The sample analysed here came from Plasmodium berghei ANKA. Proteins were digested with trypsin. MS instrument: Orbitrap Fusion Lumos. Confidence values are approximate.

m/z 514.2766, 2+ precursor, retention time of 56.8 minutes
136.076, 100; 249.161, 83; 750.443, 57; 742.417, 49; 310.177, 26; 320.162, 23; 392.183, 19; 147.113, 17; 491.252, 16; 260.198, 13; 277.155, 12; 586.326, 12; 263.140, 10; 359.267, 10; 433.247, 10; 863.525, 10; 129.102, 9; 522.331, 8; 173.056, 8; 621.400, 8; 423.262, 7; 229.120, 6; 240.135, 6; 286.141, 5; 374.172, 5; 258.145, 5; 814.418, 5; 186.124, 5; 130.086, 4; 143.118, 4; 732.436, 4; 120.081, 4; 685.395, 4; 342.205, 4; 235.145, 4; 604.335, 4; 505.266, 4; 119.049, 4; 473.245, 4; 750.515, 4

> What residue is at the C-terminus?
Lysine [K].

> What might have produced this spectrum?
DGIGVYIYK [0.99]

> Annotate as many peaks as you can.
m/z 147.113: y1
m/z 310.177: y2
m/z 423.262: y3
m/z 586.326: y4
m/z 685.395: y5
m/z 742.417: y6
m/z 173.056: b2
m/z 286.141: b3
m/z 129.102: y1-H2O
m/z 130.086: y1-NH3
m/z 258.145: a3
m/z 235.145: internal VY-CO
m/z 263.140: internal VY
m/z 320.162: internal GVY
m/z 433.247: internal IGVY
m/z 136.076: immonium Y
Probable co-eluting peptide: YIEVYVIK (2+), giving y2 260.198, b2 277.155, y3 359.267, b4 505.266, y4 522.331, y5 621.400, y6 750.443, y7 863.525